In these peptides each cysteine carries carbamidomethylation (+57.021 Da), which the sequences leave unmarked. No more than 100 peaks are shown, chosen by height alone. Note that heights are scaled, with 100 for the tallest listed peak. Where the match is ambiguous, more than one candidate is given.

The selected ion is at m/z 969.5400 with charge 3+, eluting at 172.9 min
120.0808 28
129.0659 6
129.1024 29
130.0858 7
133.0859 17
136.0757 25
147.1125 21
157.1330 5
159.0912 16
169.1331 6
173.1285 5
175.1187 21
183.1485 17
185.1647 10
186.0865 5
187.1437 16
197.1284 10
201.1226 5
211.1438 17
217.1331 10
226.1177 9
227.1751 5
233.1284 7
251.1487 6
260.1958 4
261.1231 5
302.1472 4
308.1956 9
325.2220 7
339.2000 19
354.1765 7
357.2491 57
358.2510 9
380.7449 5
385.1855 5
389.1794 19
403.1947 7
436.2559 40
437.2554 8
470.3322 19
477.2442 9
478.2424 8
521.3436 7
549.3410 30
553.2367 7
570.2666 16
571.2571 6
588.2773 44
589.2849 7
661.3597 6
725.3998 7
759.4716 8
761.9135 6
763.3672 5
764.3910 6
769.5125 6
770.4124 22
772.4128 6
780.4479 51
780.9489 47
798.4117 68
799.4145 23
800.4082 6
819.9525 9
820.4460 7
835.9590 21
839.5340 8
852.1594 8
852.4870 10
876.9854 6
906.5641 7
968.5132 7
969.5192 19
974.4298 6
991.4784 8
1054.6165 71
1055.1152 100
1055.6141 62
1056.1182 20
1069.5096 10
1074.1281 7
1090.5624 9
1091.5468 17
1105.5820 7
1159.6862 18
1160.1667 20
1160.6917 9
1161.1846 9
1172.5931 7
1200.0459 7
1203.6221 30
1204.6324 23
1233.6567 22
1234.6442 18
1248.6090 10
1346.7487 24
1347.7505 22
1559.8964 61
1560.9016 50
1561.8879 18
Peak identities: 1055.1152 -> y19++ M+1, 1054.6165 -> y19++, 798.4117 -> b8, 1055.6141 -> y19++ M+2, 1559.8964 -> y14, 357.2491 -> y3, 780.4479 -> y14++, 1560.9016 -> y14 M+1, 780.9489 -> y14++ M+1, 588.2773 -> b6, 436.2559 -> int QPLP, 549.3410 -> int PPLQI, 129.1024 -> y1-H2O, 120.0808 -> Imm-F, 1346.7487 -> b13, 799.4145 -> b8 M+1, 770.4124 -> a8, 1347.7505 -> b13 M+1, 1233.6567 -> b12, 147.1125 -> y1, 1056.1182 -> y19++ M+3, 339.2000 -> int QPL, 470.3322 -> y4, 1159.6862 -> y21++, 211.1438 -> int PL, 183.1485 -> int PL-CO, 570.2666 -> b6-H2O, 217.1331 -> a2, 226.1177 -> int QP, 308.1956 -> int PLP, 358.2510 -> y3 M+1, 437.2554 -> int QPLP M+1, 589.2849 -> b6 M+1, 906.5641 -> y8, 1105.5820 -> b11, 354.1765 -> int PQQ, 130.0858 -> y1-NH3, 403.1947 -> b4, 769.5125 -> y7, 571.2571 -> b6-NH3, 385.1855 -> b4-H2O, 201.1226 -> int SI, 173.1285 -> int SI-CO, 186.0865 -> int GQ, 302.1472 -> b3, 260.1958 -> y2
Possible peptides:
1. PFGTGQPLPPLQIPQQTAQHSIVLPLK isolated at M+1 (90%)
Modified residues: none
Molecular formula: C135H217N35O36
Calculated mass: 2904.6225 Da
Matched intensity: 66%
From protein: Protein transport protein Sec31A (SEC31A, O94979)
Measured neutral mass: 2905.598 Da (M+1 peak)
Stretches of unproven order: P1-G3, G5-Q6, P7-L8, P9-L11, P14-Q19, S21-V23

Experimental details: This one is from Homo sapiens. Conditions of this sample: run type: fraction series; strain: HEK293; material: cells; dose: 250 µg peptide; fraction: 06. Peptide fragmentation: HCD.